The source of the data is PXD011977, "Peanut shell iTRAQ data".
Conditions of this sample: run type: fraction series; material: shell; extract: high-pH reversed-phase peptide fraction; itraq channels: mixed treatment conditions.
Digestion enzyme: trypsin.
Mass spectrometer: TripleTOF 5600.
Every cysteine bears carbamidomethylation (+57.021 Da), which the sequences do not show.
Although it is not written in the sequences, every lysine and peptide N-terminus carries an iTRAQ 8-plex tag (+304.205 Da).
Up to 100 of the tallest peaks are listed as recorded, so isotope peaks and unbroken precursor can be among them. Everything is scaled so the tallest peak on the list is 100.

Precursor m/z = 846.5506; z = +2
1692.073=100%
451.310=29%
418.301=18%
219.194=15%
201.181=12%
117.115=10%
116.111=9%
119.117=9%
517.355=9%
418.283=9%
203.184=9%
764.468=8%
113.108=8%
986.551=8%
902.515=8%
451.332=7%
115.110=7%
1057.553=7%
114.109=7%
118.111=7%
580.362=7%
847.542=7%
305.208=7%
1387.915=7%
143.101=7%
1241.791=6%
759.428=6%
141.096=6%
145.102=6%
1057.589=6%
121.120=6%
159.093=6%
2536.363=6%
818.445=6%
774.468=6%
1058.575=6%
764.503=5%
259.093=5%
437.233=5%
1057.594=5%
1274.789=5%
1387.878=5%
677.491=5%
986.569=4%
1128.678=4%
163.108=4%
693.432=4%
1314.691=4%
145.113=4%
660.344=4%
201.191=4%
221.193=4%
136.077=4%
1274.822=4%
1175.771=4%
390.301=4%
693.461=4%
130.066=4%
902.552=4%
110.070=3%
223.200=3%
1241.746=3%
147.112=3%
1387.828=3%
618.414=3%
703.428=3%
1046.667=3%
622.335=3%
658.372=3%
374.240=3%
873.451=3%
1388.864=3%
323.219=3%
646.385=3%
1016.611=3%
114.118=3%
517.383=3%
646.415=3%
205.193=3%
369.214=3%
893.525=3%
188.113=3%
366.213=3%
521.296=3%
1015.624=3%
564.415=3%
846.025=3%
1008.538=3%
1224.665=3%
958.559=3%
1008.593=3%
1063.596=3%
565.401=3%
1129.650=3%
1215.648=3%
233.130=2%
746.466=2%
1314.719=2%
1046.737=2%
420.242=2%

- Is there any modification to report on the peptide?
  No, nothing to report.

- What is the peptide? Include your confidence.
    LVEGAQILIK (0.99)

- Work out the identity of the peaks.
  113.108 tag reporter, 114.109 tag reporter, 114.118 tag reporter, 115.110 tag reporter, 116.111 tag reporter, 117.115 tag reporter, 118.111 tag reporter, 119.117 tag reporter, 121.120 tag reporter, 390.301 a1, 418.301 b1, 451.310 y1, 517.355 b2, 618.414 a3, 646.415 b3, 677.491 y3, 703.428 b4, 746.466 a5, 774.468 b5, 902.515 b6, 1015.624 b7, 1046.667 y7, 1128.678 b8, 1241.791 b9, 1274.789 y9

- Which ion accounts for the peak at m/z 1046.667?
  m/z 1046.667 = y7; the last 7 residues (GAQILIK), charge 1+.